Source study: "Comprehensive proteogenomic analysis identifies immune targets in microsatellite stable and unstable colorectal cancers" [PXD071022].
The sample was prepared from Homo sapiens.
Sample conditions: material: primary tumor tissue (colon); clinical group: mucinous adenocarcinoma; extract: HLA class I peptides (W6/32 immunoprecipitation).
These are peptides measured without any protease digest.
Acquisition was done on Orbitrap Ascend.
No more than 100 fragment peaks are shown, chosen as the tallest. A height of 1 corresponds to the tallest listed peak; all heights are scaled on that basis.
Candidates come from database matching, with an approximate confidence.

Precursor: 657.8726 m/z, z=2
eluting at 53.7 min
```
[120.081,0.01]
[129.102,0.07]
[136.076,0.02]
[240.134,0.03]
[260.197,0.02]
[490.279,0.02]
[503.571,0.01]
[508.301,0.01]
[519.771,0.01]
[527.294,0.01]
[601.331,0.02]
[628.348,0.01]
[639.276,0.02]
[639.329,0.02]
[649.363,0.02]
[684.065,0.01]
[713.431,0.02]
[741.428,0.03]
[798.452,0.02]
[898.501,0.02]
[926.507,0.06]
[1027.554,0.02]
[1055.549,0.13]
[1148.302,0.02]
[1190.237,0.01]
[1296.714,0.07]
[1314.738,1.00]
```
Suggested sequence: RQLETLGQEKL
Posterior probability: 0.99
Runners-up: n/a
Formula: C56H99N17O19
Share of listed intensity explained: 78%
Protein: Keratin, type II cytoskeletal 8 (KRT8, P05787)
Neutral mass: 1313.731 Da
Fragment assignments: 260.197 y2 | 527.294 b4 | 628.348 b5 | 741.428 b6 | 798.452 b7 | 926.507 b8 | 1055.549 b9 | 713.431 a6 | 1027.554 a9 | 649.363 prec-NH3²⁺ | 1314.738 prec